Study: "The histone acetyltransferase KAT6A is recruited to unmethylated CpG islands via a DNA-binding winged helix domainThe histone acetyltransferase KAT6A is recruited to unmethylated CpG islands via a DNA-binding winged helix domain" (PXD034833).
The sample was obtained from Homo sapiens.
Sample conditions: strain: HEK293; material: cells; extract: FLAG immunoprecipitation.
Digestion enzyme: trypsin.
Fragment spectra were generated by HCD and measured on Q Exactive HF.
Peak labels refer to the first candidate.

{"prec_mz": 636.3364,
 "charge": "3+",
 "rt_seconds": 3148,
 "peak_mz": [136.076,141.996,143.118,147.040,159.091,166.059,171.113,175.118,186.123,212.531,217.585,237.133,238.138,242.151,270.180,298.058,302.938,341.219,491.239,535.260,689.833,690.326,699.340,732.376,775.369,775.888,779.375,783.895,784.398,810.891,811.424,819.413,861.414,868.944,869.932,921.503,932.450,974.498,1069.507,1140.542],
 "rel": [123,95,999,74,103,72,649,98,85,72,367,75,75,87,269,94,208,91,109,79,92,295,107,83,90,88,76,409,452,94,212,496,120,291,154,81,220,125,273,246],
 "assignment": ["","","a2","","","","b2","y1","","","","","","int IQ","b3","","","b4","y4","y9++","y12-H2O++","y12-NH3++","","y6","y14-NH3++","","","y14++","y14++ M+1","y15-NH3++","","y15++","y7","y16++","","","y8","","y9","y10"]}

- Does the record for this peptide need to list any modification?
  No.

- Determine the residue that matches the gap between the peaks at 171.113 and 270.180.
  A residue mass of 99.068, that of valine (V), matches the observed gap of 99.067.

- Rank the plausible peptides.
  AVVAGIQQAHAEQLANMR, 99%

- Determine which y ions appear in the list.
  y1, y4, y6, y7, y8, y9, y10, y14, y15 and y16.

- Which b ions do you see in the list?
  b2, b3 and b4.

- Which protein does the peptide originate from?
  MAP kinase-activated protein kinase 5 (MAPKAPK5, Q8IW41), residues 324 to 341.

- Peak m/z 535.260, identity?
  At m/z 535.260 the ion is y9++, which denotes the last 9 residues (HAEQLANMR), charge 2+.